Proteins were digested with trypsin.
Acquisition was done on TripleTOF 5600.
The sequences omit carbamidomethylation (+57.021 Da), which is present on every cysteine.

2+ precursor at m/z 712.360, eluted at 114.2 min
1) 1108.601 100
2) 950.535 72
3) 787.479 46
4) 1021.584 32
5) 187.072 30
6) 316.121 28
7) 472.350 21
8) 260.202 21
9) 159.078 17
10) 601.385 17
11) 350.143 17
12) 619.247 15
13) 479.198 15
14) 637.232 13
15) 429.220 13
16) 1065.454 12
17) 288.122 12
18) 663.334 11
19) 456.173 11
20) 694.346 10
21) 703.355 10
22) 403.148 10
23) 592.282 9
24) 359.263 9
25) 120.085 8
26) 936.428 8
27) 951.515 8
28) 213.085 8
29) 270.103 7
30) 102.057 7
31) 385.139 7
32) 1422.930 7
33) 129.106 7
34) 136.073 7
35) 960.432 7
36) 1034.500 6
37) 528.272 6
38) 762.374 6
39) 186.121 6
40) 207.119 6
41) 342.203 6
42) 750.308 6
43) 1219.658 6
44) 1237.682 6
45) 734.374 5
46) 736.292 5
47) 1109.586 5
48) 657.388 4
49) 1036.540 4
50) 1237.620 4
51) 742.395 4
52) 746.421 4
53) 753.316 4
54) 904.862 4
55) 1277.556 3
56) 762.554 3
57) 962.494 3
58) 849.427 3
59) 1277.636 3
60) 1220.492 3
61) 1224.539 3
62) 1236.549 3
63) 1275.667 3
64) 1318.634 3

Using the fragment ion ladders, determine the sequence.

For precursor m/z 712.360 and charge 2+: neutral mass 1422.705 Da.

Starting from water plus a proton (19.018), the y series reads from the C-terminus:
y2 260.202: +241.184 = a mass that would fit K + L/I
y3 359.263: +99.061 = V
y4 472.350: +113.087 = L/I
y5 601.385: +129.035 = E
y6 787.479: +186.094 = W
y7 950.535: +163.056 = Y
y8 1021.584: +71.049 = A
y9 1108.601: +87.017 = S
From the last y ion up to MH+: 315.11 = a mass that would fit E + W

The b ions, taken from the N-terminus, build up from a proton (1.007):
b ion 187.072: +186.065 = a mass that would fit W, or A + D, or E + G
b ion 403.148: +216.076 = a mass that would fit D + T, or E + S
b ion 1065.454: +662.306 = residues left unassigned
Difference between MH+ less water and the last b ion: 340.25 = residues left unassigned

The complement of y 1108.601 lies 129.05 from b 187.072: E

These steps get as far as [186.065 Da]ESAYWELV[241.184 Da], leaving the gaps open. Each L may be isoleucine.

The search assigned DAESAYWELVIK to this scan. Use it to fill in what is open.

DA accounts for the 186.065 gap (calc. 186.064).
IK accounts for the 241.184 gap (calc. 241.179).
Its calculated mass is 1422.703 Da, and the precursor gives 1422.705.

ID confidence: high
Fragment assignments:
* 1108.60 = y9
* 950.54 = y7
* 787.48 = y6
* 1021.58 = y8
* 187.07 = b2
* 472.35 = y4
* 260.20 = y2
* 159.08 = a2
* 601.39 = y5
* 619.25 = b6-H2O
* 1065.45 = b9
* 288.12 = a3
* 456.17 = b5-H2O
* 703.36 = p-H2O++
* 403.15 = b4
* 592.28 = internal YWEL
* 359.26 = y3
* 385.14 = b4-H2O
* 136.07 = Y immonium
* 342.20 = internal ELV
* 1219.66 = y10-H2O